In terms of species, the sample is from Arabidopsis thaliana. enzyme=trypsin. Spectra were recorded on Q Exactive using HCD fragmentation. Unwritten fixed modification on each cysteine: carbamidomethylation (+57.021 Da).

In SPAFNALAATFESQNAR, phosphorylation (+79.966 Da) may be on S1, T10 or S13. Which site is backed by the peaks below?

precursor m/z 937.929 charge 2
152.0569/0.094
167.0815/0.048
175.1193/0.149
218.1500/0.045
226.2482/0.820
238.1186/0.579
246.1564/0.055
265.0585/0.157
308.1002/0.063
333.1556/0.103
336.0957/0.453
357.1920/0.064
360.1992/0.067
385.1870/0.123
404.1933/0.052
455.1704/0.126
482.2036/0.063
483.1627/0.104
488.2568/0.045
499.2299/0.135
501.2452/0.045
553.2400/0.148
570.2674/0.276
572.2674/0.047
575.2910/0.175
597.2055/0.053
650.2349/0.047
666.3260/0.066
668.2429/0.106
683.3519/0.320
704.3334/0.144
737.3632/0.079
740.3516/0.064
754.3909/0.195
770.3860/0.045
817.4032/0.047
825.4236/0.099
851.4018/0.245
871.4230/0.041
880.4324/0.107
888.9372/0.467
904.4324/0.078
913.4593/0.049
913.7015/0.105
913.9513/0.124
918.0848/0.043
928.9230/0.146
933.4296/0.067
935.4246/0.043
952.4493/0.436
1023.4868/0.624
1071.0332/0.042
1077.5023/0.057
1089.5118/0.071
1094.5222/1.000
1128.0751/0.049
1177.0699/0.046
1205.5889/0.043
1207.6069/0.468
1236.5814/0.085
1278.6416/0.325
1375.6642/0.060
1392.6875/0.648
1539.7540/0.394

S1 fits y9 at 1023.4868, y10 at 1094.5222 and y13 at 1392.6875; the alternative, T10, fails to. Agreement with y9 at 1023.4868, y10 at 1094.5222 and y13 at 1392.6875 is found for S1 but not for S13. The site of modification is S1; the peptide is S[+79.9663]PAFNALAATFESQNAR.

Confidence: near certain, 99%
Annotated peaks:
167.08 b2-H3PO4
175.12 y1
238.12 b3-H3PO4
246.16 y2
265.06 b2
308.10 a3
333.16 int. AFN
336.10 b3
360.20 y3
385.19 b4-H3PO4
404.19 int. AFNA
455.17 a4
483.16 b4
488.26 y4
499.23 b5-H3PO4
501.25 int. PAFNA
570.27 b6-H3PO4
575.29 y5
597.21 b5
650.23 b6-H2O
668.24 b6
683.35 b7-H3PO4
704.33 y6
754.39 b8-H3PO4
770.39 y14 2+
825.42 b9-H3PO4
851.40 y7
888.94 precursor-H3PO4 2+
928.92 precursor-H2O 2+
935.42 y8-NH3
952.45 y8
1023.49 y9
1077.50 y10-NH3
1094.52 y10
1207.61 y11
1278.64 y12
1375.66 y13-NH3
1392.69 y13
1539.75 y14